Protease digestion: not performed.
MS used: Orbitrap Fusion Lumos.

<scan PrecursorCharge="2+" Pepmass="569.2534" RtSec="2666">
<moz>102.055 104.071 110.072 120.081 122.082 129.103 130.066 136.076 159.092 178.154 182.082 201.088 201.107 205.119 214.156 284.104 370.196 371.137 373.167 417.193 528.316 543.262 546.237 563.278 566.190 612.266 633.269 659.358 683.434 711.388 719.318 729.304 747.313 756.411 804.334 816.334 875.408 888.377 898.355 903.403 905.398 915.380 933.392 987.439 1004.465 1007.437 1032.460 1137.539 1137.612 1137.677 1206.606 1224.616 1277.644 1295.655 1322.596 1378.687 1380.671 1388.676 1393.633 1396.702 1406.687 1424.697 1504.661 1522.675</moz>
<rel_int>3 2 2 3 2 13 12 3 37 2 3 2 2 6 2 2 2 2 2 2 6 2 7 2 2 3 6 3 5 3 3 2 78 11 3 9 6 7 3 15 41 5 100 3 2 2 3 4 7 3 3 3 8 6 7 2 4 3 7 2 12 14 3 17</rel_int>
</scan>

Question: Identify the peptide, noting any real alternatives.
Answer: REMESNWVS
How sure: 99%

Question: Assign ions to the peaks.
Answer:
ion	m/z
immonium E	102.055
immonium W	159.092
y2+	205.119
b3+	417.193
b4+	546.237
b5+	633.269
a6+	719.318
b6-H2O+	729.304
b6+	747.313
a7+	905.398
b7-H2O+	915.380
b7+	933.392
a8+	1004.465
b8+	1032.460

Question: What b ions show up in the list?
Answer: b3, b4, b5, b6, b7 and b8.

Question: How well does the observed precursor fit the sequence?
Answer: The theoretical value, m/z 569.2533, yields a relative error of +0.2 ppm.